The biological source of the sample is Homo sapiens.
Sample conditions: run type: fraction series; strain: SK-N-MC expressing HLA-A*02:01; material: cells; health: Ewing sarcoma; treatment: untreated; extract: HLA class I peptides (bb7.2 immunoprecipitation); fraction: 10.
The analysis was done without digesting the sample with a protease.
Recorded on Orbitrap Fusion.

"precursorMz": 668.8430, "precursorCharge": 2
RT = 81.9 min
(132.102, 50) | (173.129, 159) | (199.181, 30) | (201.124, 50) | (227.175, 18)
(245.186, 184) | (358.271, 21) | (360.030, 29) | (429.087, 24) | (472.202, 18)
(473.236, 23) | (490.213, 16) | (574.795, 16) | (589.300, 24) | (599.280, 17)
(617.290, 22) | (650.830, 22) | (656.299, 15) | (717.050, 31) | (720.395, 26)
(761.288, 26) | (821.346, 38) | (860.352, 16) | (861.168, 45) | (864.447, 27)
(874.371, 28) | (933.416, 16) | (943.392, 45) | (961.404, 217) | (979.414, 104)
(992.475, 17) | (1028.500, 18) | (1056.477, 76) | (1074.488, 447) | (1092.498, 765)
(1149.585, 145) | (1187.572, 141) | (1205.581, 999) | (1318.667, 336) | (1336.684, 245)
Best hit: SLGGGTGSGM(ox)GTLLI
Estimated confidence: 0.70
Next best: SLGGGTGSGM(ox)GTLLL, 0.25
I/L variants: identical fragment masses.
Ions assigned for the first candidate:
b(14)	1205.58
b(13)	1092.50
b(13)-H2O	1074.49
precursor	1336.68
b(12)-H2O	961.40
y(2)	245.19
a(2)	173.13
b(14)-H2O	1187.57
b(12)	979.41
b(2)	201.12
y(1)	132.10
b(10)	821.35
y(9)	864.45
y(7)	720.40
b(6)	473.24
b(8)	617.29
y(3)	358.27
y(2)-H2O	227.18
b(13)-CH4SO	1028.50
b(8)-H2O	599.28
b(11)-H2O	860.35
b(9)-H2O	656.30